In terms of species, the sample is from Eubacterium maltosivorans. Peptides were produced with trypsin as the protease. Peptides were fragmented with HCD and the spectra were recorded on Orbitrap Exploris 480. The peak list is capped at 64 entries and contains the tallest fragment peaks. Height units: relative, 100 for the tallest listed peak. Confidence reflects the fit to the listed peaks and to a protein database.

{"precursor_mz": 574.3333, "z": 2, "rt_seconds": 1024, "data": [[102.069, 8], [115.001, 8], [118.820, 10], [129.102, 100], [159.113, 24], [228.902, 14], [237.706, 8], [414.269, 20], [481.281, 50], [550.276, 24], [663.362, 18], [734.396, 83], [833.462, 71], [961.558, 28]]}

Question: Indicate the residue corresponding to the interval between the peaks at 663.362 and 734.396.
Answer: They sit 71.034 apart, and that matches alanine (A) (residue mass 71.037).

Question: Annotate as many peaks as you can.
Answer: {"y5": 550.276, "y6 +I": 663.362, "y7 +A": 734.396, "y8 +V": 833.462, "y9 +K": 961.558, "y9 2+": 481.281, "b4": 414.269, "a2": 159.113}

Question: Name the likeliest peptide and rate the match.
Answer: SVKVAINGFGR
Estimated confidence: 99%

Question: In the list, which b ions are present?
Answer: b4.

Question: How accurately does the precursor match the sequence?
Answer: The error is +1.0 ppm, given a calculated m/z of 574.3327.

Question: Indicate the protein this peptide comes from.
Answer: Glyceraldehyde-3-phosphate dehydrogenase (gap, A0A4P9CD46), residues 2 to 12.

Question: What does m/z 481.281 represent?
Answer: The peak at m/z 481.281 comes from y9 2+, that is, the last 9 residues (KVAINGFGR), charge 2+.